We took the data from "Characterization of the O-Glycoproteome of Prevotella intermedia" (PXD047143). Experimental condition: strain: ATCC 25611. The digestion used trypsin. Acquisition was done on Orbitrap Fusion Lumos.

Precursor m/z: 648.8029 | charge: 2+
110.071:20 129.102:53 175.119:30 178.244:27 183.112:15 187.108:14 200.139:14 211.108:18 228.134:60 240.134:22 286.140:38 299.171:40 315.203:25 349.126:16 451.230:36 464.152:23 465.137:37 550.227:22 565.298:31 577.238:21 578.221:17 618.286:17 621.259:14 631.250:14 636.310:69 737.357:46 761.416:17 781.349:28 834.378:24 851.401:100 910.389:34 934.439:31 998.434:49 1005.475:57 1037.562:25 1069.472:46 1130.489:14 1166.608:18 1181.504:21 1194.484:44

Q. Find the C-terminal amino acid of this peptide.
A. R (arginine).

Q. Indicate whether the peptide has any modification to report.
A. Yes, this peptide carries oxidation on M4.

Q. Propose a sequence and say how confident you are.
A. INAM[Oxidation]NTGQFER
Posterior probability: 99%

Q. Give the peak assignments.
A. 175.119: y1, 200.139: a2, 211.108: b2-NH3, 228.134: b2, 299.171: b3, 451.230: y3, 636.310: y5, 737.357: y6, 834.378: y7-NH3, 851.401: y7, 934.439: y8-CH4SO, 998.434: y8, 1005.475: y9-CH4SO, 1069.472: y9
Another precursor seems to contribute: IGDVEYQGDGNK/2 at m/z 647.80, with 286.140: b3, 618.286: y6, 781.349: y7, 910.389: y8, 1181.504: y11